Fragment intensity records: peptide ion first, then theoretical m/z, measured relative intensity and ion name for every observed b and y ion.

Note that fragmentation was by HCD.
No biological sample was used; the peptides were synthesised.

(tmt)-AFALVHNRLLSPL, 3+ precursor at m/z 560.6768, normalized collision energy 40
132.102/30 [y1]
229.155/999 [y2]
301.207/230 [b1]
434.766/60 [b6^2+]
448.276/340 [b2]
491.787/50 [b7^2+]
519.313/919 [b3]
569.838/450 [b8^2+]
626.380/280 [b9^2+]
632.397/779 [b4]
682.922/230 [b10^2+]
726.438/90 [b11^2+]
731.465/330 [b5]
812.499/180 [y7]
868.524/50 [b6]
949.558/240 [y8]

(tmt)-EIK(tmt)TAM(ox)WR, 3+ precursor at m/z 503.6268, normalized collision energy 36
175.119/649 [y1]
359.213/210 [b1]
361.198/160 [y2]
415.281/240 [b3^2+]
465.805/280 [b4^2+]
472.297/120 [b2]
501.323/999 [b5^2+]
519.292/30 [y6^2+]
574.841/390 [b6^2+]
575.834/110 [y7^2+]
667.881/130 [b7^2+]
680.318/30 [y5]
1001.640/10 [b5]

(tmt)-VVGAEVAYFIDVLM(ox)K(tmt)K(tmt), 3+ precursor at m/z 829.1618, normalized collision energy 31
329.239/500 [b1]
376.276/999 [y1]
546.864/999 [y5^2+]
784.477/500 [b6]
855.514/500 [b7]
1079.123/999 [y15^2+]
1393.756/500 [b11]